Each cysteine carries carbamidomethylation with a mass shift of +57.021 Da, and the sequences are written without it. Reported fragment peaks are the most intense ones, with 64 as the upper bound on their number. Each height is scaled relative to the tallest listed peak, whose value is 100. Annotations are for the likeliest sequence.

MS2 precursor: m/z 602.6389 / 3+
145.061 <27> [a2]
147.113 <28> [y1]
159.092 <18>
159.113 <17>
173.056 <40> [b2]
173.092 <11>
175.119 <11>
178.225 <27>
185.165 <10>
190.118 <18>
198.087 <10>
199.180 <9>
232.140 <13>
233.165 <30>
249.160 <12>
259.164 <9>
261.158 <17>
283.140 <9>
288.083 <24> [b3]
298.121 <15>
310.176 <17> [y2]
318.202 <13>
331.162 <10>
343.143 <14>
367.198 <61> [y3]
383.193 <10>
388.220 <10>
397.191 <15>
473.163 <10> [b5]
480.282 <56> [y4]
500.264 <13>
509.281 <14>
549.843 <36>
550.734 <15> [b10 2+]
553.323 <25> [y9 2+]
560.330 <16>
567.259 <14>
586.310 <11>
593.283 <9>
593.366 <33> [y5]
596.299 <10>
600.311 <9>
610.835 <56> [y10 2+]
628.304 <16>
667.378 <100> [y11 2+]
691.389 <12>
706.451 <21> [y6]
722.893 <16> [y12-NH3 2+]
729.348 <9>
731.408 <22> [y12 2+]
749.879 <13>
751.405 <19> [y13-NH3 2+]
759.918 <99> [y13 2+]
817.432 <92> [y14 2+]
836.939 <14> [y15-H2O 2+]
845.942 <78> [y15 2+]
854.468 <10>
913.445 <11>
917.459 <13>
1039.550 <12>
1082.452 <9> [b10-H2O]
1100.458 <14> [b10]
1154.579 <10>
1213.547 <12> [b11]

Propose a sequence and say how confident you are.
N[+0.9840]GDGQLDRNELIIGYK (confidence 99%)

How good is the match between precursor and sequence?
Error in ppm: -0.4 (calculated m/z 602.6391).

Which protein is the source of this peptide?
Calcium-dependent protein kinase 4 (CDPK4, P62345), residues 391 to 406.

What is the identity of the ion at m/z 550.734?
You are looking at b10 2+ at m/z 550.734, which corresponds to the first 10 residues (NGDGQLDRNE), charge 2+.

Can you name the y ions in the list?
y1, y2, y3, y4, y5, y6, y9, y10, y11, y12, y13, y14 and y15.